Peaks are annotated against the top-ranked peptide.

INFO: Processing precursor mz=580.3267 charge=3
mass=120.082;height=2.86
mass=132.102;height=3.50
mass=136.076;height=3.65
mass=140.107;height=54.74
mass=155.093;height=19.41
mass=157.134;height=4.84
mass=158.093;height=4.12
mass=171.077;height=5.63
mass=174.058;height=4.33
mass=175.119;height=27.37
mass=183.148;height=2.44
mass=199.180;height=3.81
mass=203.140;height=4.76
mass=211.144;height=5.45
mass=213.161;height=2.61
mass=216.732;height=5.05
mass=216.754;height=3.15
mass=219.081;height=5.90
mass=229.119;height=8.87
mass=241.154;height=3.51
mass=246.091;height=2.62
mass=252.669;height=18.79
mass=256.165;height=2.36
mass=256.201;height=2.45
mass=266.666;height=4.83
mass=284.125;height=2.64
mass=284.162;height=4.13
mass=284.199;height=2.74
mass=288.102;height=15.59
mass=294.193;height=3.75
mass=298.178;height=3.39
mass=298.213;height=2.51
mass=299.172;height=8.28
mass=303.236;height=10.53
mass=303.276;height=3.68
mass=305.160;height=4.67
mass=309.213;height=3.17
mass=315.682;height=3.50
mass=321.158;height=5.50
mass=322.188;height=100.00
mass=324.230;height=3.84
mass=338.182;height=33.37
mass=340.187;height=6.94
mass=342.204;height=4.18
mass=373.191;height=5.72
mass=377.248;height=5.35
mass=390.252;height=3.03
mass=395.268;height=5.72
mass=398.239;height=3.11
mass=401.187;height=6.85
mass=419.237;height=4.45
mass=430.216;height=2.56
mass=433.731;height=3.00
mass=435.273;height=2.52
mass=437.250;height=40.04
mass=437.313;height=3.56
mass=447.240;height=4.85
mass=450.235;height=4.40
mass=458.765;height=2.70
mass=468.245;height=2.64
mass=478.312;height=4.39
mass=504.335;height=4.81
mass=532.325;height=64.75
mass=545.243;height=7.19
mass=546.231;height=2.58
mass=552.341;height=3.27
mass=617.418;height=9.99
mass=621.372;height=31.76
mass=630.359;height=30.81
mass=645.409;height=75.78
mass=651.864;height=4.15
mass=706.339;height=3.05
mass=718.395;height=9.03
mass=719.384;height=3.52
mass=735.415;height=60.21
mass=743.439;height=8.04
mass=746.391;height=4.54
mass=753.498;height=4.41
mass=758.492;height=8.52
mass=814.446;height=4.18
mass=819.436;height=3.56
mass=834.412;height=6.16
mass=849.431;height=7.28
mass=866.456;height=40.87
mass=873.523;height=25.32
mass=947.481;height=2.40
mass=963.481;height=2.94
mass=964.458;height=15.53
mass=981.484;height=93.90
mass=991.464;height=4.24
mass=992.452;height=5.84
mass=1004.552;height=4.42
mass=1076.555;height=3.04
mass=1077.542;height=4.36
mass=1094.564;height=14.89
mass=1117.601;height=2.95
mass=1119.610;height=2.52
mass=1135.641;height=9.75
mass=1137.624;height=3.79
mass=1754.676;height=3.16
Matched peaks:
322.188,b2
981.484,y7
645.409,b5
532.325,b4
735.415,y5
866.456,y6
437.250,y3
338.182,y2
621.372,y4
175.119,y1
873.523,b7
964.458,y7-NH3
1094.564,y8
617.418,a5
718.395,y5-NH3
229.119,internal-ID
758.492,b6
299.172,internal-NK[Propionyl]
849.431,y6-NH3
545.243,internal-DMNK[Propionyl]
395.268,internal-K[Propionyl]PL
321.158,y2-NH3
211.144,internal-PL
266.666,b4^2
305.160,b2-NH3
419.237,b3
1004.552,b8
1077.542,y8-NH3
342.204,internal-LID
651.864,b10^2
158.093,y1-NH3
324.230,internal-PLL
294.193,a2
136.076,immonium Y
437.313,internal-PLLI
552.341,internal-PLLID
398.239,internal-NK[Propionyl]V
1076.555,y8-H2O
433.731,y6^2
963.481,y7-H2O
284.199,internal-K[Propionyl]V
246.091,internal-MN
256.201,internal-K[Propionyl]V-CO
183.148,internal-PL-CO
Assignment: HK[Propionyl]PLLIDMNK[Propionyl]VYR
Assignment confidence: highly likely
Modifications: propionylation on K2 and propionylation on K10
Mass error: -1.0 ppm
Cleavages seen: 11 of 12
Precursor neutral mass: 1737.958 Da
Order not shown by the fragments: H1-K2

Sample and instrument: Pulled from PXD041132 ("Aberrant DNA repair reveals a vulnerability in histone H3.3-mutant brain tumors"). Origin (species): Homo sapiens. The sample: strain: U2OS; material: cells (histone gel bands from total extract). Protease for the digest: trypsin. Spectra from Q Exactive HF, fragmentation method HCD.